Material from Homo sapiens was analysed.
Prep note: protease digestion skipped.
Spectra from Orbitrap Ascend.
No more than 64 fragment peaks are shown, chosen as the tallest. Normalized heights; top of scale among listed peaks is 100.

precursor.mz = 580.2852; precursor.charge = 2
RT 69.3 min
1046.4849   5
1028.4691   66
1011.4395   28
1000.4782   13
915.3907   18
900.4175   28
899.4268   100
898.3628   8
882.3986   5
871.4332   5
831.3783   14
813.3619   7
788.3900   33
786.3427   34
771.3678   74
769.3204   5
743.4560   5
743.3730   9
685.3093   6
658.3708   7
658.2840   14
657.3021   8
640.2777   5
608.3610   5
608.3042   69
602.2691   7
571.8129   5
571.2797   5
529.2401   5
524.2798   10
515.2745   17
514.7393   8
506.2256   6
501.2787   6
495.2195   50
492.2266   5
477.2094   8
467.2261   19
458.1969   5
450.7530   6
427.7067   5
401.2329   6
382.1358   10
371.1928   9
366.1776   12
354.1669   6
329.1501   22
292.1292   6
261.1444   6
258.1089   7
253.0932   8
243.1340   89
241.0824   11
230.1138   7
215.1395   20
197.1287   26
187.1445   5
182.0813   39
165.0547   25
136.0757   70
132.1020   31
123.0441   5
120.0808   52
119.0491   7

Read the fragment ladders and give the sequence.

The precursor ion (m/z 580.2852, charge 2+) has a neutral mass of 1158.556 Da.

For the y series, read from the C-terminus and start from water plus a proton (19.018):
y1 132.1020: +113.0842 = L/I
y2 261.1444: +129.0424 = E
y 1046.4849: +785.3405 = a gap (residues unknown)
End of the y ladder to MH+: 113.08 = L/I

Here is the b series, read from the N-terminus and starting from a proton (1.007):
b2 243.1340: +242.1267 = perhaps E + L/I, or K + N (order unknown)
b4 495.2195: +252.0855 = perhaps D + H (order unknown)
b5 608.3042: +113.0847 = L/I
b6 771.3678: +163.0636 = Y
b7 899.4268: +128.0590 = Q
b8 1028.4691: +129.0423 = E
MH+ less water exceeds the last b ion by 113.08, corresponding to L/I

The complement of y 1046.4849 lies 129.05 from b 243.1340: E

So far the sequence reads LE<gap 252.0855>LYQEL, with masses in place of the unread parts. Mass does not tell L from I, so L stands for either.

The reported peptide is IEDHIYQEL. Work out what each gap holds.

- DH: calculated 252.086, observed 252.0855
Peptide mass: 1158.556 Da (calculated).

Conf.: almost certain
Assigned peaks: b_7+ = 899.4268, b_2+ = 243.1340, b_6+ = 771.3678, imm. Y = 136.0757, b_5+ = 608.3042, b_8+ = 1028.4691, b_4+ = 495.2195, y_1+ = 132.1020, y_7-NH3+ = 900.4175, b_8-NH3+ = 1011.4395, a_2+ = 215.1395, a_4+ = 467.2261, a_8+ = 1000.4782, internal DHI = 366.1776, internal EDH = 382.1358, y_3-H2O+ = 371.1928, a_6+ = 743.3730, b_8++ = 514.7393, b_4-H2O+ = 477.2094, internal DH = 253.0932, internal QE = 258.1089, internal QE-CO = 230.1138, b_8-NH3++ = 506.2256, internal YQ = 292.1292, y_2+ = 261.1444, precursor-H2O++ = 571.2797, internal DHIY = 529.2401, b_7-NH3+ = 882.3986, y_8+ = 1046.4849, a_7+ = 871.4332